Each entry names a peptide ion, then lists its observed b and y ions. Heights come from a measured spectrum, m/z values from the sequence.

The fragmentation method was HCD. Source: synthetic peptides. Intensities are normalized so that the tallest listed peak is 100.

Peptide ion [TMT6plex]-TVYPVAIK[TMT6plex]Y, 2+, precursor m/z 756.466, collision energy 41
331.218 (100) <b1> / 430.286 (93) <b2>
539.339 (53) <y2> / 593.350 (78) <b3>
652.423 (25) <y3> / 665.929 (2) <b8(2+)>
690.402 (9) <b4> / 723.460 (34) <y4>
789.471 (23) <b5> / 822.529 (6) <y5>
860.508 (24) <b6> / 919.581 (39) <y6>
973.592 (5) <b7> / 1082.645 (8) <y7>
1181.713 (2) <y8>

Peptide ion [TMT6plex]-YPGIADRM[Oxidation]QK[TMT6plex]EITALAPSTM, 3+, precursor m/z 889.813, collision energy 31
150.058 (7) <y1> / 251.106 (36) <y2>
338.138 (10) <y3> / 393.234 (45) <b1>
435.191 (100) <y4> / 501.782 (2) <b7(2+)>
506.228 (19) <y5> / 846.456 (14) <b6>
882.479 (5) <b11(2+)> / 911.492 (5) <y14(2+)>
939.021 (2) <b12(2+)> / 989.545 (7) <b13(2+)>
1025.064 (14) <b14(2+)> / 1081.606 (26) <b15(2+)>
1117.124 (40) <b16(2+)> / 1138.103 (7) <y19(2+)>

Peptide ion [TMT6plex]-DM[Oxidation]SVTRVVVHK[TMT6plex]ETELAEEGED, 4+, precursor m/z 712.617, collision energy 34
134.045 (33) <y1> / 263.087 (7) <y2>
320.109 (9) <y3> / 345.197 (17) <b1>
449.151 (4) <y4> / 457.254 (2) <b10(3+)>
468.245 (7) <b6(2+)> / 517.779 (24) <b7(2+)>
567.313 (7) <b8(2+)> / 576.339 (11) <b11(3+)>
616.847 (9) <b9(2+)> / 619.354 (17) <b12(3+)>
653.036 (9) <b13(3+)> / 685.377 (4) <b10(2+)>
696.050 (100) <b14(3+)> / 733.745 (59) <b15(3+)>
757.424 (61) <b16(3+)> / 800.438 (63) <b17(3+)>
843.453 (28) <b18(3+)> / 862.460 (30) <b19(3+)>
905.474 (7) <b20(3+)>

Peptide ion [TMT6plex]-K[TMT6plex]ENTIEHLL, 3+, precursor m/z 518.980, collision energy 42
132.102 (3) <y1> / 245.186 (7) <y2>
294.218 (3) <b1(2+)> / 358.739 (9) <b2(2+)>
382.245 (2) <y3> / 415.760 (23) <b3(2+)>
466.284 (99) <b4(2+)> / 522.826 (56) <b5(2+)>
587.348 (100) <b6(2+)> / 655.877 (4) <b7(2+)>
830.514 (2) <b3> / 931.561 (4) <b4>
1044.645 (2) <b5> / 1173.688 (6) <b6>

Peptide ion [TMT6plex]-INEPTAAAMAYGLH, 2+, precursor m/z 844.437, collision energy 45
156.077 (100) <y1> / 269.161 (6) <y2>
326.182 (5) <y3> / 343.254 (16) <b1>
457.297 (18) <b2> / 489.246 (2) <y4>
586.340 (26) <b3> / 683.393 (2) <b4>
784.440 (8) <b5> / 855.477 (11) <b6>
926.514 (10) <b7> / 997.552 (7) <b8>
1128.592 (2) <b9>

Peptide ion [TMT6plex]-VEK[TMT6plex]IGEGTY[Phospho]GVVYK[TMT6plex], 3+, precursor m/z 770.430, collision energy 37
329.239 (28) <b1> / 376.276 (77) <y1>
408.273 (36) <b3(2+)> / 458.281 (28) <b2>
464.815 (31) <b4(2+)> / 493.326 (25) <b5(2+)>
539.339 (100) <y2> / 557.847 (77) <b6(2+)>
586.358 (29) <b7(2+)> / 636.882 (33) <b8(2+)>
638.407 (67) <y3> / 737.476 (18) <y4>
758.397 (23) <b9(2+)> / 786.907 (33) <b10(2+)>
794.497 (33) <y5> / 815.539 (10) <b3>
836.442 (32) <b11(2+)> / 885.976 (18) <b12(2+)>
926.505 (7) <y12(2+)> / 928.623 (5) <b4>
967.507 (5) <b13(2+)> / 985.645 (3) <b5>
991.026 (6) <y13(2+)> / 1114.687 (8) <b6>
1138.575 (5) <y7> / 1171.709 (2) <b7>
1195.596 (15) <y8> / 1381.660 (9) <y10>
1494.744 (2) <y11>

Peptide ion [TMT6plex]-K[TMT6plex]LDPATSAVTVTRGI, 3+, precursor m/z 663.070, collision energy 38
294.218 (3) <b1(2+)> / 350.760 (2) <b2(2+)>
408.273 (100) <b3(2+)> / 446.272 (1) <y4>
456.800 (3) <b4(2+)> / 492.318 (4) <b5(2+)>
542.842 (2) <b6(2+)> / 545.341 (1) <y5>
586.358 (4) <b7(2+)> / 621.877 (5) <b8(2+)>
646.388 (5) <y6> / 671.411 (2) <b9(2+)>
721.935 (1) <b10(2+)> / 745.457 (3) <y7>
815.539 (3) <b3> / 816.494 (2) <y8>
903.526 (3) <y9> / 1004.573 (2) <y10>
1075.611 (1) <y11> / 1172.663 (17) <y12>

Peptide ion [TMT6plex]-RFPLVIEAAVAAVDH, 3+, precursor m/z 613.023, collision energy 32
156.077 (79) <y1> / 193.639 (1) <b1(2+)>
267.173 (1) <b2(2+)> / 271.104 (53) <y2>
370.172 (11) <y3> / 372.242 (6) <b4(2+)>
386.271 (1) <b1> / 421.776 (14) <b5(2+)>
441.209 (9) <y4> / 478.318 (14) <b6(2+)>
512.246 (11) <y5> / 533.340 (1) <b2>
542.839 (39) <b7(2+)> / 578.358 (37) <b8(2+)>
611.315 (7) <y6> / 613.877 (100) <b9(2+)>
663.411 (58) <b10(2+)> / 682.352 (7) <y7>
698.929 (69) <b11(2+)> / 734.448 (51) <b12(2+)>
743.477 (2) <b4> / 753.389 (7) <y8>
783.982 (10) <b13(2+)> / 841.496 (53) <b14(2+)>
882.432 (5) <y9> / 955.629 (2) <b6>
995.516 (2) <y10> / 1084.672 (2) <b7>
1155.709 (1) <b8> / 1226.746 (4) <b9>
1325.814 (1) <b10> / 1467.889 (2) <b12>

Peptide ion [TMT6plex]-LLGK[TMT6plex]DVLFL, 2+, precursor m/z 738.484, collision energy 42
279.170 (3) <y2> / 343.254 (24) <b1>
435.812 (3) <b4(2+)> / 456.338 (11) <b2>
493.326 (100) <b5(2+)> / 513.360 (4) <b3>
542.860 (25) <b6(2+)> / 599.402 (14) <b7(2+)>
672.936 (3) <b8(2+)> / 985.645 (3) <b5>
1020.629 (3) <y7> / 1133.713 (2) <y8>